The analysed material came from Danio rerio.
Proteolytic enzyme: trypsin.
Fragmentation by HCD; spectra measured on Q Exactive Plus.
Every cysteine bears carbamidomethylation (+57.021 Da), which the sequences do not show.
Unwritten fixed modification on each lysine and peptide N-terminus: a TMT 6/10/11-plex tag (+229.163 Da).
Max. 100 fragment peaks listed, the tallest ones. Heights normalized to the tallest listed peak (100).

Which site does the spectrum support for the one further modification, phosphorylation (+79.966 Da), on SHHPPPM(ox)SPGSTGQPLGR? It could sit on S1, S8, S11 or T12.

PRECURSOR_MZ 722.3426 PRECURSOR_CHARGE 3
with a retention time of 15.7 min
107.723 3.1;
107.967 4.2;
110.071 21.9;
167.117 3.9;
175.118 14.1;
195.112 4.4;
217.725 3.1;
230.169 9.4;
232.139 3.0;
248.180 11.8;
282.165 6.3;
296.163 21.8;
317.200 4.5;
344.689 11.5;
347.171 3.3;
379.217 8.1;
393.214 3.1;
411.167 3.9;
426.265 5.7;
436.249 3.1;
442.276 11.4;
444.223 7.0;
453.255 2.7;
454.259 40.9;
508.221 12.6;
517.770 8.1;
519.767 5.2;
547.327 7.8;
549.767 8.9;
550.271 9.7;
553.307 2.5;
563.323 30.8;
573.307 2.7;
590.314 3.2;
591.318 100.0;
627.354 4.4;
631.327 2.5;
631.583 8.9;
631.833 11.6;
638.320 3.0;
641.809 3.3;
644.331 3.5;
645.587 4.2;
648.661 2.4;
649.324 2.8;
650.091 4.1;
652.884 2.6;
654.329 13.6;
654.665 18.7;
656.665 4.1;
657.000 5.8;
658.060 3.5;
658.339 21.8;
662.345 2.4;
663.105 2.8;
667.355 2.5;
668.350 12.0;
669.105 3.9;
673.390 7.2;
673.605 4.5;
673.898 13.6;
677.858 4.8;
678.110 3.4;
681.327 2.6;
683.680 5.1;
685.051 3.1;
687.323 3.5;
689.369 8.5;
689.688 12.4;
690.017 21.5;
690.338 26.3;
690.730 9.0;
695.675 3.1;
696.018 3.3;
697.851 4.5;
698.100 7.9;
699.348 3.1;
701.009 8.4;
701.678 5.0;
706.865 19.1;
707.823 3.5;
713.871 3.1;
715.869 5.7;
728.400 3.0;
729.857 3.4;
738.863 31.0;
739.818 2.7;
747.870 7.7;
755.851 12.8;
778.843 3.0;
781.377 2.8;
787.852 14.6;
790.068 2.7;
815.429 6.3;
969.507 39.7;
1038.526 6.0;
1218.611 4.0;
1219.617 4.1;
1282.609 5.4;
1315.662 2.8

Take y8 at 815.429 and y10 at 969.507: this evidence fits S8 and not S11. Compatible with y7 at 728.400, y8 at 815.429 and y10 at 969.507: S8. Not compatible: T12. S8 fits b3²⁺ at 296.163, b2 at 454.259 and b3 at 591.318; the alternative, S1, fails to. The modification is assigned to S8: SHHPPPM(ox)S(ph)PGSTGQPLGR.

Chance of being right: 0.99
Matched peaks: 591.32 -> b3 | 454.26 -> b2 | 969.51 -> y10 | 738.86 -> y15-H3PO4²⁺ | 563.32 -> a3 | 690.34 -> y14-H3PO4²⁺ | 110.07 -> imm(H) | 296.16 -> b3²⁺ | 690.02 -> parent-H3PO4³⁺ 13C | 787.85 -> y15²⁺ | 175.12 -> y1 | 755.85 -> y15-CH4SO²⁺ | 689.69 -> parent-H3PO4³⁺ | 344.69 -> b4²⁺ | 442.28 -> y4 | 550.27 -> b8-H3PO4²⁺ 13C | 230.17 -> tag ion | 549.77 -> b8-H3PO4²⁺ | 701.01 -> parent-CH4SO³⁺ | 815.43 -> y8 | 1038.53 -> y11-H3PO4 | 426.27 -> a2 | 1282.61 -> y13-H3PO4 | 519.77 -> y11-H3PO4²⁺ | 317.20 -> b1 | 627.35 -> y6 | 195.11 -> PP internal | 167.12 -> PP-CO internal | 641.81 -> y13-H3PO4²⁺ | 436.25 -> b2-H2O | 393.21 -> b5²⁺ | 232.14 -> y2 | 778.84 -> y15-H2O²⁺ | 728.40 -> y7 | 573.31 -> b3-H2O | 553.31 -> y5-NH3